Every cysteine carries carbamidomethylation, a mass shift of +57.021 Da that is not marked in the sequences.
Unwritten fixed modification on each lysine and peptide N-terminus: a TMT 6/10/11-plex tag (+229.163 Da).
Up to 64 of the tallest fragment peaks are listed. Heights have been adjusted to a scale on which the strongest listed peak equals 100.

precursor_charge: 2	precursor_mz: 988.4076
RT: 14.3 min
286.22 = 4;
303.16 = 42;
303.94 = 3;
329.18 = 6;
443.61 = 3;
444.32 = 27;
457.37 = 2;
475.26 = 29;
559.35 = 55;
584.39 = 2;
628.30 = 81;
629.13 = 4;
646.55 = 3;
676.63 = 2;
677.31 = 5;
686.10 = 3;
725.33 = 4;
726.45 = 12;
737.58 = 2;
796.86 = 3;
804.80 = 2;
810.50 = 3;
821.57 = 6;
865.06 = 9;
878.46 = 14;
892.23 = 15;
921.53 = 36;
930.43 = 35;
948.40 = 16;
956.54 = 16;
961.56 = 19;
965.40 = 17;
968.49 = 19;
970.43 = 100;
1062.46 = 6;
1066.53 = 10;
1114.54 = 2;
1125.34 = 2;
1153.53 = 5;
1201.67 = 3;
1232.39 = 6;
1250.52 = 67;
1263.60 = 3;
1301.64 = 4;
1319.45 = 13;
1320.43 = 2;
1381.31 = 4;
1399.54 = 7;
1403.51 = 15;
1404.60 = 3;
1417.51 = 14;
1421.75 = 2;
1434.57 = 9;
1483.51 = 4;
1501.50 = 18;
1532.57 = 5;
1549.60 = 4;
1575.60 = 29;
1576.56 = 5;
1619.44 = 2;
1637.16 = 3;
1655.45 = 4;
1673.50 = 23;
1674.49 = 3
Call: VDDS(+79.97)PSTSGGSSDGDQR (0.98)
Modified residues: phosphorylation on S4
Share of listed intensity explained: 61%
Backbone bonds with an ion: 11 of 16
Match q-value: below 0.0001
Protein: Ubiquitin-conjugating enzyme E2 E2 (UBE2E2, Q96LR5)
Measured neutral mass: 1974.801 Da
Fragment matches: 303.16 [y2] | 475.26 [y4] | 677.31 [y6] | 878.46 [y9] | 965.40 [y10] | 1066.53 [y11] | 1153.53 [y12] | 1250.52 [y13] | 1417.51 [y14] | 1532.57 [y15] | 329.18 [b1] | 444.32 [b2] | 559.35 [b3] | 726.45 [b4] | 1501.50 [b13] | 286.22 [y2-NH3] | 457.37 [y4-H2O] | 948.40 [y10-NH3] | 1319.45 [y14-H3PO4] | 1399.54 [y14-H2O] | 1434.57 [y15-H3PO4] | 1549.60 [y16-H3PO4] | 628.30 [b4-H3PO4] | 725.33 [b5-H3PO4] | 1114.54 [b10-H3PO4] | 1201.67 [b11-H3PO4] | 1403.51 [b13-H3PO4] | 1483.51 [b13-H2O] | 1575.60 [b15-H3PO4] | 629.13 [b4-H3PO4 13C] | 1320.43 [y14-H3PO4 13C] | 1404.60 [b13-H3PO4 13C] | 1576.56 [b15-H3PO4 13C]

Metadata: The biological source of the sample is Homo sapiens. The protease here was trypsin. Data acquired on Orbitrap Fusion Lumos. Low-resolution MS/MS; allow 0.5 m/z on fragment masses.